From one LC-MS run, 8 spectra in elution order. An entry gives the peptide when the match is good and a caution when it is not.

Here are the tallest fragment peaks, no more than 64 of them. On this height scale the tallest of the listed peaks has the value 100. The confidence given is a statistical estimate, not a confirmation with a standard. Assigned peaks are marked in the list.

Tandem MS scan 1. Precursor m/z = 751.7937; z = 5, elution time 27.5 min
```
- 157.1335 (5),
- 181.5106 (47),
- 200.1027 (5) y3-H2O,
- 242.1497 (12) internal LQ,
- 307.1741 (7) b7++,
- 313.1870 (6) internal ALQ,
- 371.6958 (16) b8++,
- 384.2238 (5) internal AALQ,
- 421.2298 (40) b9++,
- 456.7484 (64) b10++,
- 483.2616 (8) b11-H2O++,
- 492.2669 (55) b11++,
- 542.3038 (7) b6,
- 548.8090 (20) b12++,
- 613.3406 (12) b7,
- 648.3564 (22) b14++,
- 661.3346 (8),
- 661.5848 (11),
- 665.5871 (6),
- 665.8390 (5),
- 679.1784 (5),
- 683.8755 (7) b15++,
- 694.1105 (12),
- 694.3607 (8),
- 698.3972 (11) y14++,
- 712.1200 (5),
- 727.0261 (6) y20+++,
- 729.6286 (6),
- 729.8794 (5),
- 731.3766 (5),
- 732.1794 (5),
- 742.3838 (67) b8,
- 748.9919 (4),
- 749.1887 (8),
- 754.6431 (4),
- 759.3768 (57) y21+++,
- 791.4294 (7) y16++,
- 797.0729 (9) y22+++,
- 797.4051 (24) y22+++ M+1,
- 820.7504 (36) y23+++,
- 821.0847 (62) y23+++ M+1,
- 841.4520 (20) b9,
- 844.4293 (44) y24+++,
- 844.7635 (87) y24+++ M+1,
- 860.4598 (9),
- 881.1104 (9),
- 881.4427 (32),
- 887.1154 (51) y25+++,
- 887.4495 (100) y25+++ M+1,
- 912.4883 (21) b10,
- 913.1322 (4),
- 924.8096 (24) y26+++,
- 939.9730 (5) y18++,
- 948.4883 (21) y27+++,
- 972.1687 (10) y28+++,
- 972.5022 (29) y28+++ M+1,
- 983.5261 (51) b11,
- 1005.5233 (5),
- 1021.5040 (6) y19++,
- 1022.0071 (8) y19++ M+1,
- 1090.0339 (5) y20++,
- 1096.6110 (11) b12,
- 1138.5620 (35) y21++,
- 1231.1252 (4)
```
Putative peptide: RVGGTAAEVAALQAALPHYC(cam)HADTLGVMRPLRPGAGA
Confidence: good
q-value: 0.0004
Protein's organism: Chlamydomonas reinhardtii
Order not shown by the fragments: R1-A6, C20-H21, A22-D23, T24-A37

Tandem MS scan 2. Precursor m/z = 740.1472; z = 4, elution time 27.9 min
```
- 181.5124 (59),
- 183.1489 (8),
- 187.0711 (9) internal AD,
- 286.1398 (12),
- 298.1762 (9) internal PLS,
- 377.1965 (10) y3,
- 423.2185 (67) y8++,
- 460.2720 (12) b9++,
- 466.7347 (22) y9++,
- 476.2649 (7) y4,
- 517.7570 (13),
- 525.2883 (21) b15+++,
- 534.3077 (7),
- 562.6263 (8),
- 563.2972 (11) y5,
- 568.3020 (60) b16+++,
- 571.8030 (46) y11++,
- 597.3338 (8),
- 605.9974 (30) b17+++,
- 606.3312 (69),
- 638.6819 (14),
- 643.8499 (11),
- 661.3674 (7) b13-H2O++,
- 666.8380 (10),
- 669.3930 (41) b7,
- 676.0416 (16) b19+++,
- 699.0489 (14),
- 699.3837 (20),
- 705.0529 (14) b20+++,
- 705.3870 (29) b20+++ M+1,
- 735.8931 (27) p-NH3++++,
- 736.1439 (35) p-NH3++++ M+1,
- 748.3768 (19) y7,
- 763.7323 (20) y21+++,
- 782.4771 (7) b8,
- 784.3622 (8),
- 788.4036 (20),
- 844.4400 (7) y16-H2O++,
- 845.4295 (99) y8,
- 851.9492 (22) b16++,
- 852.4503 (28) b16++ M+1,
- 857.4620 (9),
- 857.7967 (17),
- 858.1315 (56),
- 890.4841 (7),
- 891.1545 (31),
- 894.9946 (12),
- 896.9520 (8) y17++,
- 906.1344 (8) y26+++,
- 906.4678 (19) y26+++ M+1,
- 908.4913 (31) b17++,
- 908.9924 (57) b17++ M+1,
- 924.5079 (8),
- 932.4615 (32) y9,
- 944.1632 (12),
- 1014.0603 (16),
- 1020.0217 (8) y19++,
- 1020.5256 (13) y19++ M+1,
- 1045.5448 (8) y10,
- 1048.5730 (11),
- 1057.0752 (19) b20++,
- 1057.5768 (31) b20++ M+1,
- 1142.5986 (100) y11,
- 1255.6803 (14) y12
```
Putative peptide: KLAGIADLHFVSSPHELPLSPGQSVAMR
Confidence: firm
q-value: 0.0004
Protein's organism: Chlamydomonas reinhardtii
Order not shown by the fragments: K1-L2, A3-D7, F10-V11, S12-H15, G22-Q23, A26-R28

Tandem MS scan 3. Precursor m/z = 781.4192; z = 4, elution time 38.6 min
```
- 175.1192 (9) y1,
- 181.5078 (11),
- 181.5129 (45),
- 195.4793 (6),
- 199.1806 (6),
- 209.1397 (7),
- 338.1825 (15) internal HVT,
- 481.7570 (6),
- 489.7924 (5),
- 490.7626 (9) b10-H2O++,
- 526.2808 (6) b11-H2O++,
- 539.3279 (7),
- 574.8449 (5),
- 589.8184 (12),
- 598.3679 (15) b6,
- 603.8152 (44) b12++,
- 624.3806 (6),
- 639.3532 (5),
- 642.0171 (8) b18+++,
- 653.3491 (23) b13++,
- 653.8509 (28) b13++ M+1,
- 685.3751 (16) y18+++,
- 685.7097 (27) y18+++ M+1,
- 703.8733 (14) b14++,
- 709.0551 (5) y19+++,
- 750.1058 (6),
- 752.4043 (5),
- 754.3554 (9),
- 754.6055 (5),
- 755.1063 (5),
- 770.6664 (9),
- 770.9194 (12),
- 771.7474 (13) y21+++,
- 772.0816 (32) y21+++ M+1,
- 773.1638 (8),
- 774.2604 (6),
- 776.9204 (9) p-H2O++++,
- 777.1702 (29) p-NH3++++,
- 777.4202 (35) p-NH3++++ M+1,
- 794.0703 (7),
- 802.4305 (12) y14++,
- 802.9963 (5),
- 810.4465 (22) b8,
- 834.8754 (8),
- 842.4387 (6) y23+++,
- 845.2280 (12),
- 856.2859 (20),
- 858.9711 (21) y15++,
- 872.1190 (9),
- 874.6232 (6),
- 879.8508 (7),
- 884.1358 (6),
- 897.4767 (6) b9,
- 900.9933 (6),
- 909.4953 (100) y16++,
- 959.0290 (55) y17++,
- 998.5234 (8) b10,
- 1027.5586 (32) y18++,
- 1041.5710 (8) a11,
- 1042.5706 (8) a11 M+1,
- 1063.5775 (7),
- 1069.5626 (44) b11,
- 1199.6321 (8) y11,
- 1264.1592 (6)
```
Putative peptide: TRGVLAPDSTAHVTITFRPMAGLAANLWR
Confidence: good
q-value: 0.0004
Order not shown by the fragments: T1-A6, P7-D8, T16-R18, P19-W28

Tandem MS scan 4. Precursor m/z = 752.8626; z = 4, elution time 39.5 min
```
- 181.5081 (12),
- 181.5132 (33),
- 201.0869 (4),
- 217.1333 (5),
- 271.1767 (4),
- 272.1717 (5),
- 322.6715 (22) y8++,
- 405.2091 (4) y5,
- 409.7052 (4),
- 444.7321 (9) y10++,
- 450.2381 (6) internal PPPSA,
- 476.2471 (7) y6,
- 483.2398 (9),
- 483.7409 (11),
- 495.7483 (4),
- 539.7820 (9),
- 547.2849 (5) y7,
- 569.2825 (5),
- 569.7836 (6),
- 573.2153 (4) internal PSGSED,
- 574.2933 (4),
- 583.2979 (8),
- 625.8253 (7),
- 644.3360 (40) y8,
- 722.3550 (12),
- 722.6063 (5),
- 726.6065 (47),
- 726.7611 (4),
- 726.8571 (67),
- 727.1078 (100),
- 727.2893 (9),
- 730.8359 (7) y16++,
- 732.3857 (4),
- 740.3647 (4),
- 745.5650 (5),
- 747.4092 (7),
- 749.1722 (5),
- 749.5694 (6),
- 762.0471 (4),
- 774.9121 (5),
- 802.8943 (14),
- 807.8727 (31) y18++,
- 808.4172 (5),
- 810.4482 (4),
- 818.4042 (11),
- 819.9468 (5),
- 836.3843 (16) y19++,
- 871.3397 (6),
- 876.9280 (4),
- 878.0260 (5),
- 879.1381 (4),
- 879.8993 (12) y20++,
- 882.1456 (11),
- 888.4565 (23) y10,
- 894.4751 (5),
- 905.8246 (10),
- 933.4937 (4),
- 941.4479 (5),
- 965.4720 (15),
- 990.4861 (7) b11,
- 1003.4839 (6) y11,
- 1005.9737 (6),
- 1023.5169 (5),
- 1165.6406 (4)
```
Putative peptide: TAPPPPSAAAEFLSGPGPSGSEDPFPAASGGGK
Confidence: good
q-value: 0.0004
Protein's organism: Chlamydomonas reinhardtii
Order not shown by the fragments: T1-E11, F12-L13, P16-G17, P18-E22, P24-F25, S29-K33

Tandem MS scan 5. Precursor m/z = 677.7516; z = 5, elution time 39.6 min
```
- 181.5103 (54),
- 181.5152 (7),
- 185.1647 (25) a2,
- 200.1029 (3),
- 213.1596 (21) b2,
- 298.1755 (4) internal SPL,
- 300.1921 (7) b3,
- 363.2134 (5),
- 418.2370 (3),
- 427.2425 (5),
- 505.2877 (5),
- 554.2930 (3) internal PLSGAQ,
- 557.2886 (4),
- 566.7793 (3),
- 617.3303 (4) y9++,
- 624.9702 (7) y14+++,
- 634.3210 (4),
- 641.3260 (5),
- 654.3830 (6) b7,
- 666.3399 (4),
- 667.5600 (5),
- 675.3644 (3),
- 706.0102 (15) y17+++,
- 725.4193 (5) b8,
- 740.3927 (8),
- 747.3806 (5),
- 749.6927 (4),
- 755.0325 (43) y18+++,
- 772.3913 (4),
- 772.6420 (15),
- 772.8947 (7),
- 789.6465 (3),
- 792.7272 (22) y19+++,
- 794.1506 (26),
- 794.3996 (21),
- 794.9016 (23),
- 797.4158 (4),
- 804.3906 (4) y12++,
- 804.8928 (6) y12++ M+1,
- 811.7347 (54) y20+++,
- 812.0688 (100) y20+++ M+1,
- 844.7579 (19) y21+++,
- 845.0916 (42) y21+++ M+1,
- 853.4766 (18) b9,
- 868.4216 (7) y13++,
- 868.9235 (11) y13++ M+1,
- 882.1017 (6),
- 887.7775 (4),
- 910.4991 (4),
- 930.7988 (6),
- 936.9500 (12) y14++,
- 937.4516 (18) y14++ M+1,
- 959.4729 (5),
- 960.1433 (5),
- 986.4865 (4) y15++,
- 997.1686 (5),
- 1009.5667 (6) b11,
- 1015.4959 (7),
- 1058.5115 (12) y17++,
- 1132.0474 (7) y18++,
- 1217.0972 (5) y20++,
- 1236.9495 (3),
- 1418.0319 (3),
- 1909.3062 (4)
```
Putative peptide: LVSPLSGAQVGLFSGVHQDC(cam)VYC(cam)LQLRPQR
Confidence: good
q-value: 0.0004
Protein's organism: Chlamydomonas reinhardtii
Order not shown by the fragments: L1-V2, P4-G7, S14-G15, D19-V21, Y22-R30

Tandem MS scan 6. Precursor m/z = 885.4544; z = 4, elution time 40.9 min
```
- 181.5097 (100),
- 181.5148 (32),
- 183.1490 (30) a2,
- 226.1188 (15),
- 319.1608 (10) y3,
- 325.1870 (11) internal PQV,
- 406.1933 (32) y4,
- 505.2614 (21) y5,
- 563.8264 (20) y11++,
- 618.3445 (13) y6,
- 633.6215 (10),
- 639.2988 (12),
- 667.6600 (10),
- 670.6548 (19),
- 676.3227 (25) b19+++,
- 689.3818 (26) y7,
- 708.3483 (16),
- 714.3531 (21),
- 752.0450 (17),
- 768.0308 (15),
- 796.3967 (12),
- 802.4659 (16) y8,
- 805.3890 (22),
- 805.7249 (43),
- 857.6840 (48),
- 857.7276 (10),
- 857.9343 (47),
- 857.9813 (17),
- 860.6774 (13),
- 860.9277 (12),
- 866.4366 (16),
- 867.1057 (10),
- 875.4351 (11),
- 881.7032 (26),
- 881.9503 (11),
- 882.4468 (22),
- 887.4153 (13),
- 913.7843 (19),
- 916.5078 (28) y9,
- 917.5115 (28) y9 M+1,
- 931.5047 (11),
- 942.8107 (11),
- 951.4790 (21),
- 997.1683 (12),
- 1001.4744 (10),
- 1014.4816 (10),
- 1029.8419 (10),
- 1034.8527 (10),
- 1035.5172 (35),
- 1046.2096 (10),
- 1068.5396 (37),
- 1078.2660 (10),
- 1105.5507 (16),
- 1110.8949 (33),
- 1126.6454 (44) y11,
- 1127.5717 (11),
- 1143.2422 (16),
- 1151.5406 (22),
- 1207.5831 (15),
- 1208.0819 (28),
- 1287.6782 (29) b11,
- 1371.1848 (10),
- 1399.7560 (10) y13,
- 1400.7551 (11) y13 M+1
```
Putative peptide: LPQVNYTRLDSTDGNAGHSLLC(cam)PINLAIVSGDK
Confidence: good
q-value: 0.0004
Protein's organism: Chlamydomonas reinhardtii
Order not shown by the fragments: L1-S11, T12-S19, L21-C22, P23-I24, G31-K33

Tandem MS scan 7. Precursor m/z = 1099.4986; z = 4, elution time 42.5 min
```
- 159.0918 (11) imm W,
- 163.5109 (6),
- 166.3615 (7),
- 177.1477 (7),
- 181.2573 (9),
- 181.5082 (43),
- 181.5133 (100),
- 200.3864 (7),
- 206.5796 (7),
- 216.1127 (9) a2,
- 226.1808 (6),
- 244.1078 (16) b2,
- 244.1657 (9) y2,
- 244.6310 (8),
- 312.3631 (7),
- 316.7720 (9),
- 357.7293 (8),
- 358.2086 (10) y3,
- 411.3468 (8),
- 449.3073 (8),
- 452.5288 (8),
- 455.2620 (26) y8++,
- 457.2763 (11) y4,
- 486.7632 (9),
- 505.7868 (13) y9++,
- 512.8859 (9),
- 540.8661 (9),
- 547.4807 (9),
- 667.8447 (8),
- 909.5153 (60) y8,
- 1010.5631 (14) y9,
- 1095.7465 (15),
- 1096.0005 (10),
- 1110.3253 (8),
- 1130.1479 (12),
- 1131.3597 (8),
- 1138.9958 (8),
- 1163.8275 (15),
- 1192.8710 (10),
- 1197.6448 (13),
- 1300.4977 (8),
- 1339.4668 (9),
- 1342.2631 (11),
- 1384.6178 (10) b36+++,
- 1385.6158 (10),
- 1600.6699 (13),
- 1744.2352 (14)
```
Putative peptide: GWLDNESPMIDDPAAKKPEEWDDEEDGEWTPNQIVNPK
Confidence: tentative

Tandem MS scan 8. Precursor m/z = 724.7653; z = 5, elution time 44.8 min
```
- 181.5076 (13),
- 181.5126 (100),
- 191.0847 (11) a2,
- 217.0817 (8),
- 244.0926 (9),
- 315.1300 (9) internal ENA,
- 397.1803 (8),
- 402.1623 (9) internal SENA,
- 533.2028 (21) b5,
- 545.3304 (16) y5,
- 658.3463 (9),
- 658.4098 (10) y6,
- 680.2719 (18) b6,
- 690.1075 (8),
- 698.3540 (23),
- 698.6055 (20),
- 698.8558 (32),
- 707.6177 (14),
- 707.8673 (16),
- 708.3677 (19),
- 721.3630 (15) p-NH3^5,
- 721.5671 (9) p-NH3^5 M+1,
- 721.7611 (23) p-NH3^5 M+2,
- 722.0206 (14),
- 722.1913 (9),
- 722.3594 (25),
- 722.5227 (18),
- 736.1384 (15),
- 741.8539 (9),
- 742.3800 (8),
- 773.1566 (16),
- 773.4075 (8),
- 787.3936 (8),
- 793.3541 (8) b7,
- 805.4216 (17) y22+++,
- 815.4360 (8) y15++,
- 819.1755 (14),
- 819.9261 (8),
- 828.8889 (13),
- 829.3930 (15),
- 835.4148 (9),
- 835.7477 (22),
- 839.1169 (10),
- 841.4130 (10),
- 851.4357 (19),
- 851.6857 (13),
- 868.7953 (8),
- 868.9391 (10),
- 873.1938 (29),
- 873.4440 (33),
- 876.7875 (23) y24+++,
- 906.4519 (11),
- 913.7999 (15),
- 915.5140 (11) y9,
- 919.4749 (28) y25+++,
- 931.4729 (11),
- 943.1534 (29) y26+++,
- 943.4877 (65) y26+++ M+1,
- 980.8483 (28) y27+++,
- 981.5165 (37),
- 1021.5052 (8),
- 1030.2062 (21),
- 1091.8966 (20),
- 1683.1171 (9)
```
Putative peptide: MSENAFLAQDVDLDKLAEHTKNFSGAEIEGLVK
Confidence: good
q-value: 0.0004
Protein's organism: Chlamydomonas reinhardtii
Order not shown by the fragments: M1-A5, D10-V11, D12-E18, H19-S24, G25-E27, E29-K33

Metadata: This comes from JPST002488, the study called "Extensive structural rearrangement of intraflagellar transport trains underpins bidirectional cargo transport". The biological source of the sample is Chlamydomonas reinhardtii. Experimental condition: strain: CC-4422 (dhc1b-3, mt+); genotype: dhc1b-3 temperature-sensitive dynein-2 heavy chain mutant; material: cilia; treatment: 34 °C for 10 hours, in situ DSSO cross-linking; medium: Tris-acetate-phosphate (TAP); extract: DSSO cross-linked peptides, size exclusion chromatography fraction; fraction: SEC A4. Proteolysis was carried out with trypsin. Data acquired on Orbitrap Eclipse.